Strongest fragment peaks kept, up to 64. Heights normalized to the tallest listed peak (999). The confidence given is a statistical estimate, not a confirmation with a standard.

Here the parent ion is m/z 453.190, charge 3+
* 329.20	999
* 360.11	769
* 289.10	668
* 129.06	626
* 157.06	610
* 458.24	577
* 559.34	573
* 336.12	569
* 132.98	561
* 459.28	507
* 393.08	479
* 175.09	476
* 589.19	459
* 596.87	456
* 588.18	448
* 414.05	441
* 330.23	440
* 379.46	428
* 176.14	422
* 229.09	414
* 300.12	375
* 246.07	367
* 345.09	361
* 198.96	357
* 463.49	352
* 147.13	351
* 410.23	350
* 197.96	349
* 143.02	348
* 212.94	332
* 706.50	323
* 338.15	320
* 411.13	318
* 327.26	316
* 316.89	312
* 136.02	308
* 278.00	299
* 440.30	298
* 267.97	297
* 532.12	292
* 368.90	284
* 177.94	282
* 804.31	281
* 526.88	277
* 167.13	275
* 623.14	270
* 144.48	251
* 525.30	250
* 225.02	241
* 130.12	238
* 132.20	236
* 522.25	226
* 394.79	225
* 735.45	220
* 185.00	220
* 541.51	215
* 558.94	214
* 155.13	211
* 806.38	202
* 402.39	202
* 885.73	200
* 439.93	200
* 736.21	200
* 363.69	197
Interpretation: C(cam)QALDM(ox)TEM(ox)AR
Estimated probability: 99%
Close rivals: none close
Modifications: carbamidomethylation on C1, oxidation on M6 and oxidation on M9
Chemical formula: C51H88N16O21S3
Explained intensity: 21%
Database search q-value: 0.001
From protein: Kininogen-1 (Kng1, O08677)
Location: 369-379
Organism: Mus musculus
Precursor neutral mass: 1356.548 Da
Residues whose order the peaks leave open: C1-Q2, L4-D5
Labelled peaks:
  175.09 y1
  246.07 y2
  393.08 y3
  522.25 y4
  623.14 y5
  289.10 b2
  360.11 b3
  588.18 b5
  157.06 y1-H2O
  132.98 a1

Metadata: Taxonomy: Mus musculus. Peptides were generated by digestion with trypsin. Fragment m/z values are accurate only to about 0.5.